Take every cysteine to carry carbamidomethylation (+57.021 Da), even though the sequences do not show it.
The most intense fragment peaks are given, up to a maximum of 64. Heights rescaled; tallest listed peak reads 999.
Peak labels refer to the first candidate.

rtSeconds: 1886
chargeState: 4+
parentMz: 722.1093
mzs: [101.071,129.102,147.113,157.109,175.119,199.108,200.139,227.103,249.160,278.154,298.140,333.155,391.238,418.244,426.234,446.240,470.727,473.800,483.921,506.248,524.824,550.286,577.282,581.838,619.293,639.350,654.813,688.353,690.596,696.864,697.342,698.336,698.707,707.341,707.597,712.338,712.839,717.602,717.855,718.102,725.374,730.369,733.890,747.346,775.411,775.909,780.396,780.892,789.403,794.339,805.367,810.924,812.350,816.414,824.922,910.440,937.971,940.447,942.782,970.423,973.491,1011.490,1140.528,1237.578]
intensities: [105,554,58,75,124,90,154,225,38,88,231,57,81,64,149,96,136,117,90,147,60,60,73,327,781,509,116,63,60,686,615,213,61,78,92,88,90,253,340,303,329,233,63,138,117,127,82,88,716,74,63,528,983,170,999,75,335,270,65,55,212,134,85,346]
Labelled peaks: 101.071 = Imm-Q, 157.109 = y1-H2O, 175.119 = y1, 199.108 = int(PE-CO), 200.139 = int(AK), 227.103 = int(PE), 298.140 = int(APE), 426.234 = int(PEAK), 470.727 = y9^2+, 473.800 = b8^2+, 483.921 = b13^3+, 506.248 = y10^2+, 550.286 = b15^3+, 581.838 = b10^2+, 619.293 = y12^2+, 639.350 = b11^2+, 654.813 = y13^2+, 688.353 = b12-NH3^2+, 696.864 = b12^2+, 717.602 = parent-H2O^4+, 717.855 = parent-NH3^4+, 718.102 = parent-NH3^4+ M+1, 725.374 = b13^2+, 730.369 = b20^3+, 747.346 = y15^2+, 780.396 = b14-H2O^2+, 780.892 = b14-NH3^2+, 789.403 = b14^2+, 794.339 = y8-H2O, 812.350 = y8, 816.414 = b15-NH3^2+, 824.922 = b15^2+, 910.440 = y26^3+, 937.971 = b17^2+, 940.447 = y9, 970.423 = y19^2+, 973.491 = b18^2+, 1011.490 = y10, 1140.528 = y11, 1237.578 = y12
Proposed peptide: RPLRPQVVTDDDGQAPEAKDGSSFSGR
P(correct): 0.99
Modified residues: none
Elemental formula: C120H193N39O44
Calculated mass: 2884.4064 Da
Precursor mass error: +0.6 ppm
Intensity explained: 75%
Neutral mass: 2884.408 Da
Order taken from the database: P2-V8, T9-D10, G21-G26

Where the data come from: The sample was obtained from Homo sapiens. Digestion protease: trypsin. Fragmentation was carried out by HCD.